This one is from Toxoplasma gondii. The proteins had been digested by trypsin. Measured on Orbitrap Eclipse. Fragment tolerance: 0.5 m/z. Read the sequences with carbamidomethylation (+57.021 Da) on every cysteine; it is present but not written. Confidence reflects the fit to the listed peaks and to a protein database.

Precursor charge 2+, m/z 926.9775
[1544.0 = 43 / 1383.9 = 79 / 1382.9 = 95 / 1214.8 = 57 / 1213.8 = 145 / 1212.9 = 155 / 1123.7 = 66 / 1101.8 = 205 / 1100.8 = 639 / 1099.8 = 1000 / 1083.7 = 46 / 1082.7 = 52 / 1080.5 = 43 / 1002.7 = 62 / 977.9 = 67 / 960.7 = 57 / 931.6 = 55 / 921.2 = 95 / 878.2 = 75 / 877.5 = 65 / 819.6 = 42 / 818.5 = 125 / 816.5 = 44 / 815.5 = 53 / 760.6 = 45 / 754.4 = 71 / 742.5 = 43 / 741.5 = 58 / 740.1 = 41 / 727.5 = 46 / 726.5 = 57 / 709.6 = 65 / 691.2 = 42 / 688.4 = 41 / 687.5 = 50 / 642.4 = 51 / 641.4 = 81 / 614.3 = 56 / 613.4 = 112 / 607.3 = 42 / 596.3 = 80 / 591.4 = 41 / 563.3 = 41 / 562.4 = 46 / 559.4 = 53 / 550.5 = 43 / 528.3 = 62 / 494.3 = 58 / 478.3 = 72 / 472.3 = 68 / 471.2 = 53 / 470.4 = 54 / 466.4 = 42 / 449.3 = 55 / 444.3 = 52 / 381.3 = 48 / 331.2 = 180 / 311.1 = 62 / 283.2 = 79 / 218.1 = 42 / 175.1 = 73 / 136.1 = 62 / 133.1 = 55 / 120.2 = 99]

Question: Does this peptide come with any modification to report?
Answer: Modifications to report: none.

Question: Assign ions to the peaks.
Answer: 136.1 (imm. Y); 175.1 (y1); 283.2 (a2); 311.1 (b2); 466.4 (y8²⁺); 472.3 (y4); 528.3 (b4); 550.5 (y10²⁺); 559.4 (y5); 613.4 (a5); 641.4 (b5); 687.5 (y6); 726.5 (a6); 754.4 (b6); 818.5 (y7); 819.6 (y7 13C); 931.6 (y8); 1002.7 (y9); 1082.7 (y10-NH3); 1099.8 (y10); 1100.8 (y10 13C); 1212.9 (y11); 1213.8 (y11 13C); 1382.9 (y13); 1383.9 (y13 13C)

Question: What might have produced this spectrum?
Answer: FYCGLLPALMQSPLSR
Estimated confidence: 99%